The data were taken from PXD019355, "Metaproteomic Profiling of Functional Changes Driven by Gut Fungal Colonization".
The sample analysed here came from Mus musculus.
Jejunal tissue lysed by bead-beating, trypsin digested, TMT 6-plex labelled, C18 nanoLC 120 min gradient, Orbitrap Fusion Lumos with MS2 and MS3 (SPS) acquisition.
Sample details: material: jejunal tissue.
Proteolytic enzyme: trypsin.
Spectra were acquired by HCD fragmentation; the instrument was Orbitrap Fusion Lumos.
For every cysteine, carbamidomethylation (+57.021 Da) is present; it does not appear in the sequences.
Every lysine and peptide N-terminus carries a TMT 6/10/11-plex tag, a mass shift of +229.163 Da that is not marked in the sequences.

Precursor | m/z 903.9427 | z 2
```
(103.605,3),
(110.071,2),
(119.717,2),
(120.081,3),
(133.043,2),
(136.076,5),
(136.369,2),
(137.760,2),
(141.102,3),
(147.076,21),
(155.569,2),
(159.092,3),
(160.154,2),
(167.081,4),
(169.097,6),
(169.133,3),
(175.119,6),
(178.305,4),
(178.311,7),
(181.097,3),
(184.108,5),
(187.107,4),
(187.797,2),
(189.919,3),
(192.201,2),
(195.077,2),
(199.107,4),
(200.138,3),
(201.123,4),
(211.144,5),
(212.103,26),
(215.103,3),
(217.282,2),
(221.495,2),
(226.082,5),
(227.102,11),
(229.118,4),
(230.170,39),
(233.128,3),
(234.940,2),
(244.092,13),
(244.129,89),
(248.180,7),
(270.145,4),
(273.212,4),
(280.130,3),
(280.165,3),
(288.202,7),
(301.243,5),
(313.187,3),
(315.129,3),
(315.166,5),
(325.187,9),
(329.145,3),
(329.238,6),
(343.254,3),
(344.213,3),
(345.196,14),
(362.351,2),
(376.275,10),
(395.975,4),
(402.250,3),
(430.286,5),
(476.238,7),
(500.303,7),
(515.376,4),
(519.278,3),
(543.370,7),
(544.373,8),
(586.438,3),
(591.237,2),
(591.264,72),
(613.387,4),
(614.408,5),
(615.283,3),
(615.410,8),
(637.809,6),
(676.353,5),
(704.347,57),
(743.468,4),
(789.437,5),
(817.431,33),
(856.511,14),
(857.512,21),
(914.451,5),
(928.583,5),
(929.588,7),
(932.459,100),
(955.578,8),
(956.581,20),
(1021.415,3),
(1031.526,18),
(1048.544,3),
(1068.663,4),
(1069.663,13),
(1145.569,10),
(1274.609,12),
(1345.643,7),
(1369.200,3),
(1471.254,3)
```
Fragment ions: {"120.08": "immonium F", "141.10": "internal AP-CO", "147.08": "y1", "169.10": "internal AP", "187.11": "internal DV-CO", "201.12": "internal DL-CO", "215.10": "internal DV", "226.08": "internal NE-H2O", "227.10": "y2-NH3", "229.12": "internal DL", "230.17": "whole tag", "244.09": "internal NE", "244.13": "y2", "315.13": "internal NEA", "315.17": "y3", "329.15": "internal DVN", "345.20": "b1", "476.24": "b2", "591.26": "b3", "676.35": "a4", "704.35": "b4", "789.44": "a5", "817.43": "b5", "914.45": "b6-H2O", "932.46": "b6", "1031.53": "b7", "1145.57": "b8", "1274.61": "b9", "1345.64": "b10"}
Proposed peptide: DMDLIDVNEAFAPQ (very high, 99%)
Modifications: only the fixed ones | Calculated mass: 1805.8709 Da | Precursor error: -0.0 ppm | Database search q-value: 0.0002 | Protein: 3-ketoacyl-CoA thiolase, mitochondrial (Acaa2, Q8BWT1) | Location: 313-326 | Species: Mus musculus | Precursor neutral mass: 1805.871 Da | Peptide ends: one end was not made by the enzyme | Order taken from the database: none